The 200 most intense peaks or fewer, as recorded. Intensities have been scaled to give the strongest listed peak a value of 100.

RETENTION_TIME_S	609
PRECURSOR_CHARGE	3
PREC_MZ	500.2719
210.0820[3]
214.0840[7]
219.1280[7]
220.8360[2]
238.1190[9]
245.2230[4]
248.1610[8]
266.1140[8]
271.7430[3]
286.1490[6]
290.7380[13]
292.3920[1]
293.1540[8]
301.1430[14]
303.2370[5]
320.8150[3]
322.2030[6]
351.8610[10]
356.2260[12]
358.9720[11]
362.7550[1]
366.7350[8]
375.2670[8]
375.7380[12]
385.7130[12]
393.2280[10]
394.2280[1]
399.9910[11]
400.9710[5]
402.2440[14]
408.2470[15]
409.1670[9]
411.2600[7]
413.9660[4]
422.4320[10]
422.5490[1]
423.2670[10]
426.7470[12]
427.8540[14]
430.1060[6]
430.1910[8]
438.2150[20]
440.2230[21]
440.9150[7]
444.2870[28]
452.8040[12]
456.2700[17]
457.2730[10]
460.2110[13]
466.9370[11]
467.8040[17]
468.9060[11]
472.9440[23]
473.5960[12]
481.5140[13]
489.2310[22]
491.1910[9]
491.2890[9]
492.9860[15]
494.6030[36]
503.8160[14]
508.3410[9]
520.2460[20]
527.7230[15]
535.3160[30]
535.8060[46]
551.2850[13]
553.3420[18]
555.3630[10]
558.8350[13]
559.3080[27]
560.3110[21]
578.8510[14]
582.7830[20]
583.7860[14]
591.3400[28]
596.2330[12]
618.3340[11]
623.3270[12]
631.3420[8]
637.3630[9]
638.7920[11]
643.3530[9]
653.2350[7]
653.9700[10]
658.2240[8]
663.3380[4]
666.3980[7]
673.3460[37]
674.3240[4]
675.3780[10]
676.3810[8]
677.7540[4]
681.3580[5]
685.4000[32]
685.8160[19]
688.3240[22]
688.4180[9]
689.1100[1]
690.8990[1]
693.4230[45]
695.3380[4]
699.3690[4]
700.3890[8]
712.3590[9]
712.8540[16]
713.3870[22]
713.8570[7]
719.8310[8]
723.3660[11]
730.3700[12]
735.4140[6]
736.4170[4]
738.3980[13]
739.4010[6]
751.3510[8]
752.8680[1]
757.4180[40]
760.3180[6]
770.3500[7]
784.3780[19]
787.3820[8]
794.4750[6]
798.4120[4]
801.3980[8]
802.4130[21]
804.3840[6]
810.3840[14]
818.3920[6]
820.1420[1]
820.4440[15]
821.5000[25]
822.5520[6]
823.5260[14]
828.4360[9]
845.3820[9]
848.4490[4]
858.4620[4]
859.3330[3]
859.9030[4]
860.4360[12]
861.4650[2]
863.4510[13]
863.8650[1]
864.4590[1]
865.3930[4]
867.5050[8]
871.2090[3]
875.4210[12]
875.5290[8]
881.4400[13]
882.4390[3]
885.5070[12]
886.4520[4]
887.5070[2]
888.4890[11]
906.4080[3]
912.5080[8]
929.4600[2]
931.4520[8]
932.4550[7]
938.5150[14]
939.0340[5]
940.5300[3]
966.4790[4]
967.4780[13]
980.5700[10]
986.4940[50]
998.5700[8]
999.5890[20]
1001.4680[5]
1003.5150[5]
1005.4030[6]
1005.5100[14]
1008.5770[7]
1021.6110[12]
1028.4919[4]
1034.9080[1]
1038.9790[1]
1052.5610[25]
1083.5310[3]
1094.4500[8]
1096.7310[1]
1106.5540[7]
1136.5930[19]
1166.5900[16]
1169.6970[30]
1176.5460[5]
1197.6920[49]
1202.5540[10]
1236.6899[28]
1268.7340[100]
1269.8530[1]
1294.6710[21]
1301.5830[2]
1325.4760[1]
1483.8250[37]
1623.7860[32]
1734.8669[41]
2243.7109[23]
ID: ETAQAIKGM[+15.9949]HIRK (0.95)
PTMs: oxidation on M9 | Chemical formula: C63H111N21O19S | Monoisotopic mass: 1497.8086 Da | Precursor error: -9.8 ppm | Bond coverage: 8 of 12 | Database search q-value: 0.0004 | Protein: Large ribosomal subunit protein uL22 (RPL17, P18621) | Protein positions: 31-43 | Neutral mass: 1497.794 Da
Ion assignments:
* 430.1910 = b4
* 491.2890 = y8-17^2+
* 494.6030 = p-17^3+
* 535.3160 = y9^2+
* 685.4000 = y12^2+
* 693.4230 = y6-64
* 700.3890 = y5
* 757.4180 = y6
* 885.5070 = y7
* 929.4600 = b9-17
* 1083.5310 = b10
* 1197.6920 = y10
* 1268.7340 = y11

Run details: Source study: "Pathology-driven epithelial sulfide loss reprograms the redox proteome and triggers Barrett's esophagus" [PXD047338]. The sample was taken from Homo sapiens. Proteins were subjected to digestion with trypsin. The peptides were measured on timsTOF Pro 2.